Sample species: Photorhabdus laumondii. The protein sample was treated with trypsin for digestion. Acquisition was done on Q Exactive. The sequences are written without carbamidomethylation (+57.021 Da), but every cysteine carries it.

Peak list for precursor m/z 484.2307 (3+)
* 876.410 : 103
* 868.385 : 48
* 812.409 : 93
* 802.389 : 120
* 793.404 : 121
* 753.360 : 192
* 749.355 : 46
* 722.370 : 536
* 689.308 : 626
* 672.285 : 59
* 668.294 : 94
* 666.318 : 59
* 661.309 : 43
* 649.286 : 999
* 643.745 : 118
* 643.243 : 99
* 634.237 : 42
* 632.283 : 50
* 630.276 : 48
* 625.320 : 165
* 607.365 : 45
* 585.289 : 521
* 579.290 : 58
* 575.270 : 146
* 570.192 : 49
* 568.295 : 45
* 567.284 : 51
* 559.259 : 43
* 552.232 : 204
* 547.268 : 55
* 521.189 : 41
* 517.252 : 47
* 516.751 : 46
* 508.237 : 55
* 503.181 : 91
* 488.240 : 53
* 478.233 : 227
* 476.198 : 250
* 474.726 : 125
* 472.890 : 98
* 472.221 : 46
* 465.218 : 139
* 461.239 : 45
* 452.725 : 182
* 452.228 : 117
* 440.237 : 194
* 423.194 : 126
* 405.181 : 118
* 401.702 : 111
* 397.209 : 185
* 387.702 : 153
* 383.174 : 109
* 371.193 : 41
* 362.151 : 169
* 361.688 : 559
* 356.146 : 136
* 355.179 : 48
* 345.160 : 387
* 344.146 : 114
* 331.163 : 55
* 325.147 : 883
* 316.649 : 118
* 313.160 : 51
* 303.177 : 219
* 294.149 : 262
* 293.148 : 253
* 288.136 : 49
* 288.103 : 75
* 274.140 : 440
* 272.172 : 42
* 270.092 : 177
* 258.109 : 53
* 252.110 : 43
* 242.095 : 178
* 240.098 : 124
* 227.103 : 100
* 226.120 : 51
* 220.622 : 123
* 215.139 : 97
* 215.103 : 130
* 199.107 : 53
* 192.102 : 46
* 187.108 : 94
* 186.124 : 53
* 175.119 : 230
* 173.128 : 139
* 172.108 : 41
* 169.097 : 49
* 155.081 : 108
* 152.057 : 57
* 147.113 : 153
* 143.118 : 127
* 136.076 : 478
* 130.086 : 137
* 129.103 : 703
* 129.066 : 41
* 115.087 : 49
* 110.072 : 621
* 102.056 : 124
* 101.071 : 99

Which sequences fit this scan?
- SHHNVGGLPEEM[Oxidation]K, 99%

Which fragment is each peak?
y1 = 147.113; y2 = 294.149; y3 = 423.194; y4 = 552.232; y5 = 649.286; y5++ = 325.147; y8 = 876.410; y9++ = 488.240; b3 = 362.151; b4 = 476.198; b5 = 575.270; b5++ = 288.136; b6 = 632.283; b6++ = 316.649; b7 = 689.308; b7++ = 345.160; b8 = 802.389; b8++ = 401.702; y1-H2O = 129.103; y1-NH3 = 130.086; y3-H2O = 405.181; y5-CH4SO = 585.289; y5-CH4SO++ = 293.148; y8-CH4SO = 812.409; b3-H2O = 344.146; b7-NH3 = 672.285; a5 = 547.268; a7 = 661.309; precursor-H2O+++ = 478.233; internal-PEE = 356.146; internal-GLPE = 397.209; internal-PEEM[Oxidation] = 503.181; immonium E = 102.056; immonium H = 110.072

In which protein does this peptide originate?
GMP synthase [glutamine-hydrolyzing] (guaA, Q7N3K4), residues 357 to 369.

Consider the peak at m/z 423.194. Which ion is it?
m/z 423.194 is y3: the last 3 residues (EMK), charge 1+.

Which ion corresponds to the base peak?
That's y5 at m/z 649.286, in other words the last 5 residues (PEEMK), charge 1+.